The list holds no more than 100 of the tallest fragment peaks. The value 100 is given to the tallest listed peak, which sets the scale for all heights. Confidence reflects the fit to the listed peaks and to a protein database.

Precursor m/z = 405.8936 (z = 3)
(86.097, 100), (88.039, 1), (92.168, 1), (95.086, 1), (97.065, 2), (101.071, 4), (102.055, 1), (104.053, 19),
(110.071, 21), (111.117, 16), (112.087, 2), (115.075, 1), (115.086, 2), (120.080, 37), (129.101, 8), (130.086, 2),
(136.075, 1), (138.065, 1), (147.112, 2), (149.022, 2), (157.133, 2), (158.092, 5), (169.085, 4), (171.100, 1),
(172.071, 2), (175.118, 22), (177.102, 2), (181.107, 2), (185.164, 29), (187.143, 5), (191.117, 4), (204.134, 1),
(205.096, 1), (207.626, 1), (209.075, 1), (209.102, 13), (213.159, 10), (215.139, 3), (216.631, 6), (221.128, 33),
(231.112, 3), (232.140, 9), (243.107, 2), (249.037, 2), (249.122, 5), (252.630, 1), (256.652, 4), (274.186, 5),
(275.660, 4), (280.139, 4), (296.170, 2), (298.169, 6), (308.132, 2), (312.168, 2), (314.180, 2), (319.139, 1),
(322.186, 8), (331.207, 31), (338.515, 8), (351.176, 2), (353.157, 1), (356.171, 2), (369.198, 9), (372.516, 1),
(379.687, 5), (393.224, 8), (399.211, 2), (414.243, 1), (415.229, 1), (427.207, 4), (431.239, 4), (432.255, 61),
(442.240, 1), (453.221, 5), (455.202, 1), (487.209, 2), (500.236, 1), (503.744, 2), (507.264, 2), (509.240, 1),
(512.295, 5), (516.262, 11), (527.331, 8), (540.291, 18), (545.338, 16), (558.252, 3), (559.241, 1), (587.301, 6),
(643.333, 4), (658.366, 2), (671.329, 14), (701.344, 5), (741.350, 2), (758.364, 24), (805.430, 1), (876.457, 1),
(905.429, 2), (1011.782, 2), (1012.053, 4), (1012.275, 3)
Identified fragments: 86.097 immonium L/I, 104.053 immonium M, 110.071 immonium H, 112.087 immonium R-NH3, 120.080 immonium F, 157.133 a2, 158.092 y1-NH3, 175.118 y1, 181.107 internal-AH-CO, 187.143 internal-LT-CO, 207.626 y4-H2O²⁺, 209.102 internal-AH, 215.139 internal-LT, 216.631 y4²⁺, 274.186 y2, 280.139 internal-AHA, 314.180 y3-NH3, 322.186 b3, 331.207 y3, 356.171 internal-HAF, 393.224 b4, 414.243 y4-H2O, 415.229 y4-NH3, 427.207 internal-AHAF, 432.255 y4, 487.209 internal-HAFM, 507.264 y9-H2O²⁺, 512.295 a5, 527.331 y5-H2O, 540.291 b5, 545.338 y5, 643.333 a6, 658.366 y6-H2O, 671.329 b6, 805.430 y7-H2O
Best candidate: IAHAFMLTGVR [near certain]
Modifications: none; Chemical formula: C55H90N16O13S; Calculated mass: 1214.6594 Da; Mass error: -0.4 ppm; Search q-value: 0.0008; Taxon: Caulobacter vibrioides
Probable second peptide in the scan: VLTFGNAFHGR [z=3] - 213.159 b2, 232.140 y2, 369.198 y3, 516.262 y4, 587.301 y5, 701.344 y6, 758.364 y7, 905.429 y8

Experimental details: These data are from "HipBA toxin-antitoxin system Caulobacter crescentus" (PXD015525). The sample was sourced from Caulobacter vibrioides NA1000. The sample: strain: NA1000; material: cells; genotype: wild type; time: exponential phase; medium: PYE; extract: SCX fraction, IMAC phosphopeptide enrichment. Peptides were generated by digestion with trypsin. MS/MS on Q Exactive, fragmentation by HCD.